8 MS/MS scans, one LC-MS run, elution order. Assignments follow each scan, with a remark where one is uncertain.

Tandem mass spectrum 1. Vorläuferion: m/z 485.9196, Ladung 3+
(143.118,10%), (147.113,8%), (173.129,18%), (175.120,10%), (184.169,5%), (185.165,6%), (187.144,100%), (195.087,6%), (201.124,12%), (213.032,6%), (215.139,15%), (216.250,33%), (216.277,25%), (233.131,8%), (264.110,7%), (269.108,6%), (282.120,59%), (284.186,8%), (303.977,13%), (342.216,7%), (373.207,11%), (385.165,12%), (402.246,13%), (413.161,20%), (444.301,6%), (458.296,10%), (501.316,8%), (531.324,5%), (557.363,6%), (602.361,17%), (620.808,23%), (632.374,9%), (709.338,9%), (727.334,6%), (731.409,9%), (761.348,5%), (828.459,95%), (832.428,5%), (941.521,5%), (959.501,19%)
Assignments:
| m/z | ion |
|---|---|
| 175.120 | y(1) |
| 402.246 | y(3) |
| 501.316 | y(4) |
| 602.361 | y(5) |
| 731.409 | y(6) |
| 828.459 | y(7) |
| 959.501 | y(8) |
| 620.808 | y(11)^2 |
| 215.139 | b(2) |
| 187.144 | a(2) |
| 173.129 | int LS-28 |
| 195.087 | int GH |
| 201.124 | int LS |
| 264.110 | int SGH-18 |
| 269.108 | int HM |
| 282.120 | int SGH |
| 413.161 | int SGHM |
Candidate sequences:
1. TLSGHMPETVQVR picked at isotope +1: 99%
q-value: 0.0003
Observed mass: 1454.737 Da (M+1 peak)
Order taken from the database: T1-L2, S3-H5, Q11-V12

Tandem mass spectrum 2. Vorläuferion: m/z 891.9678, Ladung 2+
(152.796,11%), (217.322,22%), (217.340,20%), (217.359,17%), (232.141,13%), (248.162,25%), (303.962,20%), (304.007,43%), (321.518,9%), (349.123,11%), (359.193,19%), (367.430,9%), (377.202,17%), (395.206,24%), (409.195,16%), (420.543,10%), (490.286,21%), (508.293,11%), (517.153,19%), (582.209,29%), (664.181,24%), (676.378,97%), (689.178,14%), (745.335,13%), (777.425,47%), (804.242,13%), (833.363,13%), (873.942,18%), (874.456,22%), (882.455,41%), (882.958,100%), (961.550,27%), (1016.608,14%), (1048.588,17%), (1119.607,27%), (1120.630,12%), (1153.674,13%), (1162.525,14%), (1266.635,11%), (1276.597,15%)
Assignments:
| m/z | ion |
|---|---|
| 248.162 | y(2) |
| 377.202 | y(3) |
| 490.286 | y(4) |
| 1016.608 | y(9) |
| 1153.674 | y(10) |
| 359.193 | y(3)-18 |
| 1162.525 | b(10)-17 |
| 882.455 | parent-18^2 |
| 882.958 | parent-17^2 |
Candidate sequences:
1. QLEEEHTAQIIIETK picked at isotope +1: 80%
2. other: 20%
Observed mass: 1781.921 Da (M+1 peak)

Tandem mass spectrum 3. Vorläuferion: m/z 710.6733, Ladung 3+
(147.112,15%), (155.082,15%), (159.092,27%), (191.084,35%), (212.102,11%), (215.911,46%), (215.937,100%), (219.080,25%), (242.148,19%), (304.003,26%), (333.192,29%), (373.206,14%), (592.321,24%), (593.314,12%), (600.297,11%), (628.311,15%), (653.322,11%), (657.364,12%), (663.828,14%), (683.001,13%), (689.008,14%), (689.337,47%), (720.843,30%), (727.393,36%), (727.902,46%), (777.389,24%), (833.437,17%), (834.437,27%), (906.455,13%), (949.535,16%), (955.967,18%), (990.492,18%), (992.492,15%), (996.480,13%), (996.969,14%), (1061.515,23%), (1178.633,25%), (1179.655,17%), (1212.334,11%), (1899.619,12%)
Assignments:
| m/z | ion |
|---|---|
| 147.112 | y(1) |
| 333.192 | y(2) |
| 990.492 | y(9) |
| 1061.515 | y(10) |
| 628.311 | y(12)^2 |
| 663.828 | y(13)^2 |
| 720.843 | y(14)^2 |
| 777.389 | y(15)^2 |
| 955.967 | y(18)^2 |
| 219.080 | b(2) |
| 155.082 | b(2)-64 |
| 191.084 | a(2) |
| 689.008 | parent-64^3 |
| 159.092 | immonium W |
| 689.337 | parent-64^3+i |
Candidate sequences:
1. M(ox)ADELINAGHADAATVAEWK picked at isotope +1: 90%
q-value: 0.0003
Observed mass: 2128.998 Da (M+1 peak)
Order taken from the database: M1-A2, D3-L5, G9-H10, D12-E18

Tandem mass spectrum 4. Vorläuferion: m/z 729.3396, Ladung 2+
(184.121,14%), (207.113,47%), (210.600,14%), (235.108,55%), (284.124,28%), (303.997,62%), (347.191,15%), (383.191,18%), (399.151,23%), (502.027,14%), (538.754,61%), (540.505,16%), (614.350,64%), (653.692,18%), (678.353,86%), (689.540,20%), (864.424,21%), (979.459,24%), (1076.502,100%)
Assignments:
| m/z | ion |
|---|---|
| 678.353 | y(6) |
| 864.424 | y(8) |
| 979.459 | y(9) |
| 1076.502 | y(10) |
| 538.754 | y(10)^2 |
| 235.108 | b(2) |
| 207.113 | a(2) |
| 284.124 | int PDA |
| 399.151 | int PDAD |
Candidate sequences:
1. SFFPDADPTAYAR: 90%
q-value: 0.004
Observed mass: 1456.665 Da
Cleavage: one end was not made by the enzyme
Order taken from the database: S1-F2, A6-D7, P8-R13

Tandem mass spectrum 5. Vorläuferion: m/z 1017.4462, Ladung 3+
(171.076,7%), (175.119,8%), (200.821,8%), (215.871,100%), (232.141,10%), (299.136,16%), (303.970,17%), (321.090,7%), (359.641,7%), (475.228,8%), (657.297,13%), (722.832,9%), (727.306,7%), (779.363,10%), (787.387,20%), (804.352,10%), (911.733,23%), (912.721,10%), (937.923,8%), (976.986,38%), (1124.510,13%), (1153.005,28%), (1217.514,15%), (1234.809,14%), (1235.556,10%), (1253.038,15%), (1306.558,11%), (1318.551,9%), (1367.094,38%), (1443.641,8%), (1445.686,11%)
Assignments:
| m/z | ion |
|---|---|
| 175.119 | y(1) |
| 787.387 | y(7) |
| 1306.558 | y(11) |
| 1443.641 | y(12) |
| 1124.510 | y(20)^2 |
| 1153.005 | y(21)^2 |
| 1217.514 | y(22)^2 |
| 1253.038 | y(23)^2 |
| 1318.551 | y(24)^2 |
| 1367.094 | y(25)^2 |
| 299.136 | b(4)-18 |
| 727.306 | b(8)-18 |
Candidate sequences:
1. GATSPMAEGGSDSMVDLHEENFPGLESER picked at isotope +1: 90%
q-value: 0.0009
Observed mass: 3049.317 Da (M+1 peak)
Order taken from the database: G1-S4, G10-L17, E19-F22, P23-E28

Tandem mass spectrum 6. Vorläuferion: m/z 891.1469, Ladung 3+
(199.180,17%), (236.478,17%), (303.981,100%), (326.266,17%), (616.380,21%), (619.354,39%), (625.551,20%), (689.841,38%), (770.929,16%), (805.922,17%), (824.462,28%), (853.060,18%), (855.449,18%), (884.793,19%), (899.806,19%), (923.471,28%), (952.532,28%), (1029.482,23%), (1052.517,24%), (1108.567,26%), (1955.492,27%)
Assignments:
| m/z | ion |
|---|---|
| 616.380 | y(6) |
| 824.462 | y(8) |
| 952.532 | y(9) |
| 619.354 | y(12)^2 |
| 923.471 | y(18)^2 |
| 1108.567 | y(21)^2 |
| 199.180 | a(2) |
| 884.793 | parent-18^3 |
Candidate sequences:
1. ILDLLEQHVAEGDVSVQHAGLSALR picked at isotope +1: 90%
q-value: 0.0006
Observed mass: 2670.419 Da (M+1 peak)
Order taken from the database: I1-L4, L5-Q7, H8-D13, V14-V16, H18-A19, G20-R25

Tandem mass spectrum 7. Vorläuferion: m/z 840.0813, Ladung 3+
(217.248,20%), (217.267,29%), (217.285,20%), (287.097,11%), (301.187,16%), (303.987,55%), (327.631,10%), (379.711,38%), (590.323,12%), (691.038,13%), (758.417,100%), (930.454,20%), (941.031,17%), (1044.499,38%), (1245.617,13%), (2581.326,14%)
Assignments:
| m/z | ion |
|---|---|
| 590.323 | y(6) |
| 758.417 | y(8) |
| 379.711 | y(8)^2 |
| 930.454 | y(10) |
| 1044.499 | y(11) |
| 287.097 | int NGD |
Candidate sequences:
1. ENSPTGEFIANLSINGDPAGASSIR picked at isotope +1: 60%
2. other: 40%
Observed mass: 2517.222 Da (M+1 peak)

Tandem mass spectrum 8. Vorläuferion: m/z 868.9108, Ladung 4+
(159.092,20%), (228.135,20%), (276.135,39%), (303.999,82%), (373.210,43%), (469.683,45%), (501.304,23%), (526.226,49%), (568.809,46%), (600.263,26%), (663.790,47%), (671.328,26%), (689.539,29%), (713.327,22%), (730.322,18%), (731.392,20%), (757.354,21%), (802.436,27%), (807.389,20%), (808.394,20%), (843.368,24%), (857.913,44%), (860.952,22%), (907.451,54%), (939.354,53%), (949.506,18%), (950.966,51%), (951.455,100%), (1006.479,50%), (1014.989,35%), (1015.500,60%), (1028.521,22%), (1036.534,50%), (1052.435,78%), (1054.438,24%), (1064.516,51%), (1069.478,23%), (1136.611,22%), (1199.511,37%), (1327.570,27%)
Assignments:
| m/z | ion |
|---|---|
| 373.210 | y(3) |
| 501.304 | y(4) |
| 731.392 | y(6) |
| 802.436 | y(7) |
| 949.506 | y(8) |
| 1036.534 | y(9) |
| 807.389 | y(14)^2 |
| 857.913 | y(15)^2 |
| 907.451 | y(16)^2 |
| 950.966 | y(17)^2 |
| 1014.989 | y(18)^2 |
| 1064.516 | y(19)^2 |
| 1069.478 | b(9) |
| 1006.479 | y(18)-17^2 |
| 939.354 | b(8)-17 |
| 469.683 | b(8)-18^2 |
| 1052.435 | b(9)-17 |
| 526.226 | b(9)-18^2 |
| 1199.511 | b(10)-17 |
| 600.263 | b(10)-17^2 |
| 1327.570 | b(11)-17 |
| 663.790 | b(11)-18^2 |
| 713.327 | b(12)-18^2 |
| 228.135 | int QV |
| 276.135 | int FQ |
| 1015.500 | y(18)^2+i |
Candidate sequences:
1. QPEDHYADLFQVQSVTTDDFVSFATEKPEK picked at isotope +1: 85%
2. other: 15%
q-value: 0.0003
Observed mass: 3471.614 Da (M+1 peak)
Order taken from the database: Q1-L9, F10-Q11, T17-V21, T25-E26, P28-K30

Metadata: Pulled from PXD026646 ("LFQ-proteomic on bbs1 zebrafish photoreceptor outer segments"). Species sampled: Danio rerio. Outer segments isolated from dissected retinae, sucrose gradient enrichment, iST kit digestion (trypsin), iRT spike-in; nanoLC C18 (M-Class) on Q Exactive HF-X, DDA top20 HCD, label-free quantification. Recorded for this sample: material: photoreceptor outer segments (retina); genotype: bbs1 knockout; time: adult, 5 months; extract: sucrose gradient enriched outer segments. Enzymatic digestion was performed using trypsin. The method of fragmentation was HCD.